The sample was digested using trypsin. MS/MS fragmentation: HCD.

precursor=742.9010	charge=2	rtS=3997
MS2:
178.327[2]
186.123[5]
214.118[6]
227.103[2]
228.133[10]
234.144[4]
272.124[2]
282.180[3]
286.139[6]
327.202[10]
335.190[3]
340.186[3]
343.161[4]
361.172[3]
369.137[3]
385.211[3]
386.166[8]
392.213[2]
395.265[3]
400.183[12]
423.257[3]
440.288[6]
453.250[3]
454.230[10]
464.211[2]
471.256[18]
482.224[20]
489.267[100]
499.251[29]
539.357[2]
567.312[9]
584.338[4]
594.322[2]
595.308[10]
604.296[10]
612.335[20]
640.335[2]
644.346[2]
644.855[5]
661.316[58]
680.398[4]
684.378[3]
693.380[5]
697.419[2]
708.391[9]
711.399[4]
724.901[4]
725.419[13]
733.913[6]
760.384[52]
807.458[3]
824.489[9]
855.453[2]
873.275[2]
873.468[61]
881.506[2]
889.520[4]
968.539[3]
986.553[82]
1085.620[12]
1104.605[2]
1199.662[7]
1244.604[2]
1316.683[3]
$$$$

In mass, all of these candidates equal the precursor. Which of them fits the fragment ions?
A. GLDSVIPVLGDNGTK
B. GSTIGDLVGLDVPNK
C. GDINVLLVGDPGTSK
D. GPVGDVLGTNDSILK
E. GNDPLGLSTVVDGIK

C.

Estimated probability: 99%
Assignments: 186.123 [int(NV-CO)], 214.118 [int(NV)], 228.133 [int(IN)], 234.144 [y2], 272.124 [int(VGD)], 286.139 [b3], 327.202 [int(INV)], 335.190 [y3], 343.161 [int(DIN)], 385.211 [int(LVGD)], 392.213 [y4], 400.183 [b4], 440.288 [int(INVL)], 471.256 [y5-H2O], 482.224 [b5-NH3], 489.267 [y5], 499.251 [b5], 584.338 [a6], 594.322 [b6-H2O], 595.308 [b6-NH3], 604.296 [y6], 612.335 [b6], 661.316 [y7], 697.419 [a7], 708.391 [b7-NH3], 725.419 [b7], 760.384 [y8], 807.458 [b8-NH3], 824.489 [b8], 855.453 [y9-H2O], 873.468 [y9], 881.506 [b9], 968.539 [y10-H2O], 986.553 [y10], 1085.620 [y11], 1199.662 [y12]